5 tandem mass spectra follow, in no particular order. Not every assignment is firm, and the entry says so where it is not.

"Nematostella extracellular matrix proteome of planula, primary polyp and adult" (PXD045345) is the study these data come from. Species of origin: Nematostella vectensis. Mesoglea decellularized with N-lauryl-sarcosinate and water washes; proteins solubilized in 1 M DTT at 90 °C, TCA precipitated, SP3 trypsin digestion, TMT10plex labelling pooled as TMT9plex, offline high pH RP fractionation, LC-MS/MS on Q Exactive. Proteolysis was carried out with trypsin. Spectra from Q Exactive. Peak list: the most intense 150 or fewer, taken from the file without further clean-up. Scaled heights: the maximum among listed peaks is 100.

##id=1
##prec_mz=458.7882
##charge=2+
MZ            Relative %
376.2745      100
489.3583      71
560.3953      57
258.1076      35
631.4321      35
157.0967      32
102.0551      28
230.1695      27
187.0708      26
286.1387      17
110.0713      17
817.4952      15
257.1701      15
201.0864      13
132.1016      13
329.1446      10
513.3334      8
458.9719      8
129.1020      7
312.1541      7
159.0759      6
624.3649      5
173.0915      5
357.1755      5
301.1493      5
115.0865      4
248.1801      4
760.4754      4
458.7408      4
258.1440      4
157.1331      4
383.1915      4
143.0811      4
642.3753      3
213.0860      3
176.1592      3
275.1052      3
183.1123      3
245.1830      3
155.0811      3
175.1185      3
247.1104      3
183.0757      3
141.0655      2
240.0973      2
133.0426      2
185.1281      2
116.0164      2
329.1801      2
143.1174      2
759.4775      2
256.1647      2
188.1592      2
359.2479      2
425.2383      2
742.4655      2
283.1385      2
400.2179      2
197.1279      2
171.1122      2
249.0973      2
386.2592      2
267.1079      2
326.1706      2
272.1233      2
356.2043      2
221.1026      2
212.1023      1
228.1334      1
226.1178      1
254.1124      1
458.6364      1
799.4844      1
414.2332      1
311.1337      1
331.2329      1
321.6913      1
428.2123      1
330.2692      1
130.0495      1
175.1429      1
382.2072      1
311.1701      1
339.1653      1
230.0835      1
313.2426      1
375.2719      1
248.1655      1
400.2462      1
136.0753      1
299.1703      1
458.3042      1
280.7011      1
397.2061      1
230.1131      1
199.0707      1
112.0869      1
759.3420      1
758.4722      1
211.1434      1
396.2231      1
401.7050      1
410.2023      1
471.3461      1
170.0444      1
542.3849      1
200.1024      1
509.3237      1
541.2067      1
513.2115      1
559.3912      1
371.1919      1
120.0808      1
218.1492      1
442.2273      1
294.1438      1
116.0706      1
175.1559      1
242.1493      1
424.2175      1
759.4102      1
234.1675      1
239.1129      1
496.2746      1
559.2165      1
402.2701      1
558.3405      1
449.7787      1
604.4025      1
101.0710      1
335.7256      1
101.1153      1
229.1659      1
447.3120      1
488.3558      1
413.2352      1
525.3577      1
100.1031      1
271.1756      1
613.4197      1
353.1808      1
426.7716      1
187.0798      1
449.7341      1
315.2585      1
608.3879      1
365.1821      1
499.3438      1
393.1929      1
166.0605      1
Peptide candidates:
1. (+42.01)-AATAALK(+229.16): 35%
Identified fragments:
y1 376.2745
y2 489.3583
y3 560.3953
y4 631.4321
b3 286.1387
b4 357.1755
b5 428.2123
y1-17 359.2479
y2-18 471.3461
y3-18 542.3849
y4-18 613.4197
b4-18 339.1653
b5-18 410.2023
a2 157.0967
a3 258.1440
a4 329.1801
a5 400.2179
precursor-18^2 449.7787
internal AA-28 115.0865
internal AA 143.0811
internal AT-18 155.0811
internal AL-28 157.1331
internal AT 173.0915
internal AL 185.1281
internal AAL 256.1647
tag ion 230.1695

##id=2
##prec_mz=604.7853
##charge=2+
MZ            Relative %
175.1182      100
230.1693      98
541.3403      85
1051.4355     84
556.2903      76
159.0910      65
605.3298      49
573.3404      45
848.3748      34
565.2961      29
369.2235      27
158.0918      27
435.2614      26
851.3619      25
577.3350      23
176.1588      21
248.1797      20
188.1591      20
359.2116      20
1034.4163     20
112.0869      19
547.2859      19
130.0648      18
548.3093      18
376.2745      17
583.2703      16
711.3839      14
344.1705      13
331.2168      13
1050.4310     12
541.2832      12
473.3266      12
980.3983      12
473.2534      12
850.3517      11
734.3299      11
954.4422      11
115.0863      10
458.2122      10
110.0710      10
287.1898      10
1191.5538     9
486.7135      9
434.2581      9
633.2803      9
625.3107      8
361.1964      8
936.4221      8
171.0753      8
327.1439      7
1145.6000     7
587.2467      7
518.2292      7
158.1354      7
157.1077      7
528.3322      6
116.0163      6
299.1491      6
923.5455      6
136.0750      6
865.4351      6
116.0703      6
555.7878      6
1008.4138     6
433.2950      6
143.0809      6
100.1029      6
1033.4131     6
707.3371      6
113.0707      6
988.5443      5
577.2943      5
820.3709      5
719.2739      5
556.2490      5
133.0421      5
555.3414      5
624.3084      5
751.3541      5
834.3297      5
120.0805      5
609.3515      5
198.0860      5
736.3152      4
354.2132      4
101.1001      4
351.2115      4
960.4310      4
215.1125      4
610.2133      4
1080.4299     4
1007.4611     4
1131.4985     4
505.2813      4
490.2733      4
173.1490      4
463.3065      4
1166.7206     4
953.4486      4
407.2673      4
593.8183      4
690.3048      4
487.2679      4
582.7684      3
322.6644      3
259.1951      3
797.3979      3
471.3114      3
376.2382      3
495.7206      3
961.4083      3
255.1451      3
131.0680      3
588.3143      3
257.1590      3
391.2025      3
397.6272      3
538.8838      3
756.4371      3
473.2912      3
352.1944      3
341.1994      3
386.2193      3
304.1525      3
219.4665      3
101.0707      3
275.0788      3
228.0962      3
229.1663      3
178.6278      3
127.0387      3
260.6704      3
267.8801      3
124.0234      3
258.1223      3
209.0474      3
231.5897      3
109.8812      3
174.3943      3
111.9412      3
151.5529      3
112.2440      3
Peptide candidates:
1. (+229.16)-ENC(+57.02)TNWR: 85%
Identified fragments:
y1 175.1182
y2 361.1964
y5 736.3152
y6 850.3517
b1 359.2116
b2 473.2534
b3 633.2803
b4 734.3299
b5 848.3748
y1-18 157.1077
y1-17 158.0918
y2-17 344.1705
y3-17 458.2122
a1 331.2168
imm. R-17 112.0869
imm. C(cam) 133.0421
imm. W 159.0910
tag ion 230.1693

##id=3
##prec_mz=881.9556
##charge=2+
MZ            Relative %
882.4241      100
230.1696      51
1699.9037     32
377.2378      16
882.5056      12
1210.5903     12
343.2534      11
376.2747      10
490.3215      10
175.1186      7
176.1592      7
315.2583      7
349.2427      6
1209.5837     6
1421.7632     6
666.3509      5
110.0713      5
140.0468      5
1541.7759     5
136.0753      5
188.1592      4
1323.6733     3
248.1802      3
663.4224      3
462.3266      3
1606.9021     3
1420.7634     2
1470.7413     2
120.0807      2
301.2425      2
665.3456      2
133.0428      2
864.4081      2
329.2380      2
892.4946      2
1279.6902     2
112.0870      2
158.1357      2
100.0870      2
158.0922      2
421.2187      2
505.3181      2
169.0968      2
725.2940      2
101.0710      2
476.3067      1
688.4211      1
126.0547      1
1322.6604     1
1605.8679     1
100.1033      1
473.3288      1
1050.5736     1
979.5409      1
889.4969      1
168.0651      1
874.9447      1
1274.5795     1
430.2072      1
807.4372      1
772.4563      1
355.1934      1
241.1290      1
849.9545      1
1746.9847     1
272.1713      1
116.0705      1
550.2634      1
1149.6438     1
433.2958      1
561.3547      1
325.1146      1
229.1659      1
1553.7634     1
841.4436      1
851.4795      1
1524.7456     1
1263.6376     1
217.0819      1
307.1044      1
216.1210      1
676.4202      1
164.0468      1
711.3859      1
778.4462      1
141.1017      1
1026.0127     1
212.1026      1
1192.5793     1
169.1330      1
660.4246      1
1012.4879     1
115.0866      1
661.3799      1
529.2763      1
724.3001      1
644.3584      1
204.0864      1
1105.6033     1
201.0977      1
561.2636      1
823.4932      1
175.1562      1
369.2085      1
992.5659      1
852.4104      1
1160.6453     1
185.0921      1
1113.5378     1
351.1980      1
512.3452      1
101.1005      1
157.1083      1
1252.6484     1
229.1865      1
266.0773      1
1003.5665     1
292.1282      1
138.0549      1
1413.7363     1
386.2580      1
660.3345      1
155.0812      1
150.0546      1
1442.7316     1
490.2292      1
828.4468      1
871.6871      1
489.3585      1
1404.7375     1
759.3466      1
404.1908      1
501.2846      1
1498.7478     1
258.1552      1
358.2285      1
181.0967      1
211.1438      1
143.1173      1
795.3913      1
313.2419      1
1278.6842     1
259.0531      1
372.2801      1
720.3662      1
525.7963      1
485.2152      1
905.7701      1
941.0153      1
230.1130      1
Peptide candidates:
1. (+229.16)-FLPTYQAVEYM(+15.99)R: 80%
Identified fragments:
y1 175.1186
y3 485.2152
b1 377.2378
b2 490.3215
b4 688.4211
b5 851.4795
b6 979.5409
b7 1050.5736
b8 1149.6438
b9 1278.6842
y1-18 157.1083
y1-17 158.0922
y2-64 258.1552
y3-64 421.2187
y4-64 550.2634
y6-64 720.3662
y10-64 1209.5837
y11-64 1322.6604
a1 349.2427
a2 462.3266
a4 660.4246
a5 823.4932
precursor-64^2 849.9545
imm. Q 101.0710
imm. R-17 112.0870
imm. F 120.0807
imm. Y 136.0753
tag ion 230.1696

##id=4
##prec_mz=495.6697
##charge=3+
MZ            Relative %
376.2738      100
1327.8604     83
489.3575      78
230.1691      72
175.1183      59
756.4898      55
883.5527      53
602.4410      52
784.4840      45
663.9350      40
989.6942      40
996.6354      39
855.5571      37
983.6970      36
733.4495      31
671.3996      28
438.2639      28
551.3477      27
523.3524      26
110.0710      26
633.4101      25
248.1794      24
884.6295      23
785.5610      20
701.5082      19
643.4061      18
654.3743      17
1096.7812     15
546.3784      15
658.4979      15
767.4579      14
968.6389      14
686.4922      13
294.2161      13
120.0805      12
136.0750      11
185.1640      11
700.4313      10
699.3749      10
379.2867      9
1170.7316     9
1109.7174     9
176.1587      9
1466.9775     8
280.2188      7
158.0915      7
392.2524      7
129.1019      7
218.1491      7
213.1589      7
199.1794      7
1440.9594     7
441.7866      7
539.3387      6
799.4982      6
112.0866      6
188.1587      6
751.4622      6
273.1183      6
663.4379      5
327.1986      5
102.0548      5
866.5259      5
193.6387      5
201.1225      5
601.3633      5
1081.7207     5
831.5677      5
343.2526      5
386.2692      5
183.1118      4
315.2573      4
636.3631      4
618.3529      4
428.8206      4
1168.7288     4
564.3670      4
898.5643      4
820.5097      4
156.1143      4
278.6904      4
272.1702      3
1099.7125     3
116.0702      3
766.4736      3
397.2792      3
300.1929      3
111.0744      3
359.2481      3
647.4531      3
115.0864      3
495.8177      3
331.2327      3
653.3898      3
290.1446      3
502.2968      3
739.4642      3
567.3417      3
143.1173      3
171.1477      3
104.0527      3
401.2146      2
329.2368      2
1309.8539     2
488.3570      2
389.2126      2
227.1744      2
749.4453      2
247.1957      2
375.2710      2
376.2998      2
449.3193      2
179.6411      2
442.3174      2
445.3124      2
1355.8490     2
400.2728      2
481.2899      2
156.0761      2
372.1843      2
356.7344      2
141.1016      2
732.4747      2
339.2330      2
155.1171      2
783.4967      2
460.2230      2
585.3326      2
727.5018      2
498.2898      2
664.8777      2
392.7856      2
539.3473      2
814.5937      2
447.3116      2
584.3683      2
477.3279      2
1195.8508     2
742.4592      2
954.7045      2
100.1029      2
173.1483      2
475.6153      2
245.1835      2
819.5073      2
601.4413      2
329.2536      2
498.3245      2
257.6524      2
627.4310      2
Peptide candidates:
1. (+229.16)-RPTSIVLIK(+229.16): 90%
Identified fragments:
y1 376.2738
y2 489.3575
y2^2 245.1835
y3 602.4410
y4 701.5082
y5 814.5937
b1 386.2692
b1^2 193.6387
b3 584.3683
b4 671.3996
b5 784.4840
b6 883.5527
b7 996.6354
b8 1109.7174
y1-17 359.2481
y8-18 1081.7207
b3-17 567.3417
b4-18 653.3898
b4-17 654.3743
b4-18^2 327.1986
b5-18 766.4736
b5-17 767.4579
b6-17 866.5259
a4 643.4061
a5 756.4898
a6 855.5571
a7 968.6389
internal SIV 300.1929
internal PTSIV 498.2898
imm. R-17 112.0866
tag ion 230.1691

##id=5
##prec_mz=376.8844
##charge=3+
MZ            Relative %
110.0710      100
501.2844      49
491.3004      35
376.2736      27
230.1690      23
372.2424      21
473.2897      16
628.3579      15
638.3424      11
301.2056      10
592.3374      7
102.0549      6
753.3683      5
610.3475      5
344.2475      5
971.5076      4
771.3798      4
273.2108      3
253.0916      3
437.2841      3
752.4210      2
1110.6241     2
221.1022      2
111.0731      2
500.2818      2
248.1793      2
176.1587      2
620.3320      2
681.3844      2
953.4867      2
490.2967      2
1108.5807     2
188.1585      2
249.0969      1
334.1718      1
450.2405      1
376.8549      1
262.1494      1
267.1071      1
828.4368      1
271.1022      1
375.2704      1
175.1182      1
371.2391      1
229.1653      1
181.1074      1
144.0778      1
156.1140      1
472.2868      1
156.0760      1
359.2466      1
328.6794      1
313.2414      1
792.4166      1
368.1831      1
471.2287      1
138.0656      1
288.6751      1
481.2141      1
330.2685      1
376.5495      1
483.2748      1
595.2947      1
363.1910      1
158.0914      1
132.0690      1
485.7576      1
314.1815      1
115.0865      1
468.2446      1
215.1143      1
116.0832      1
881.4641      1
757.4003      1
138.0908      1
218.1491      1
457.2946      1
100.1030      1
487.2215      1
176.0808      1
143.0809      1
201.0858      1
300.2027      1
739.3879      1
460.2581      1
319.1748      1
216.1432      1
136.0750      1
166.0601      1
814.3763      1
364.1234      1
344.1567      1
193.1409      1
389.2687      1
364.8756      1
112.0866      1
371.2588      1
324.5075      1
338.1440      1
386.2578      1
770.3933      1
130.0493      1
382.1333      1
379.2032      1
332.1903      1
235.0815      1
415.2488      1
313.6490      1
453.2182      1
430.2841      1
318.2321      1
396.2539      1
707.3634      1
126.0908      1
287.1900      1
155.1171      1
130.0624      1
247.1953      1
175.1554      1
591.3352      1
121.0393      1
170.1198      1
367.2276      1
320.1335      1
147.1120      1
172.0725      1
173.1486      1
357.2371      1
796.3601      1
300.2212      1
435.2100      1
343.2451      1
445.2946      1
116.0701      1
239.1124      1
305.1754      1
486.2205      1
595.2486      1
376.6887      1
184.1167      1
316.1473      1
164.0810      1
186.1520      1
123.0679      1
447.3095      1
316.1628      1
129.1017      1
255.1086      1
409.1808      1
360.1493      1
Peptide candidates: unassigned